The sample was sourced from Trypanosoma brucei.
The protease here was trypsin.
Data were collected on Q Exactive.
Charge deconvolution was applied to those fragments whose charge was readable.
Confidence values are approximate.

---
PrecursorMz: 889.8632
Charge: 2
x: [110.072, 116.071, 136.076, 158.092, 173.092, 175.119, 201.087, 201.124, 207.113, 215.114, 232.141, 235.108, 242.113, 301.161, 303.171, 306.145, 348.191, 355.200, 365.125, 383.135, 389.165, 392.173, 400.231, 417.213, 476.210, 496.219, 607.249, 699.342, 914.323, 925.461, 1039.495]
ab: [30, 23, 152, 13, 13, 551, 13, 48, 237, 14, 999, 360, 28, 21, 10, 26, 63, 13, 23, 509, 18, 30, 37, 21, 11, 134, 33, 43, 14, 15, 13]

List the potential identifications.
AYISTAEEC(+57.02)EELC(+47.98)GR (high, 90%)

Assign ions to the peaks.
[(136.076, "imm(Y)"), (158.092, "y1-NH3"), (173.092, "internal TA"), (175.119, "y1"), (201.087, "internal AE"), (201.124, "internal IS"), (207.113, "a2"), (215.114, "y2-NH3"), (232.141, "y2"), (235.108, "b2"), (348.191, "b3"), (365.125, "y3-H2O"), (383.135, "y3"), (389.165, "internal STAE"), (417.213, "b4-H2O"), (496.219, "y4"), (607.249, "y5-H2O")]

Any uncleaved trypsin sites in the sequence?
No site was missed.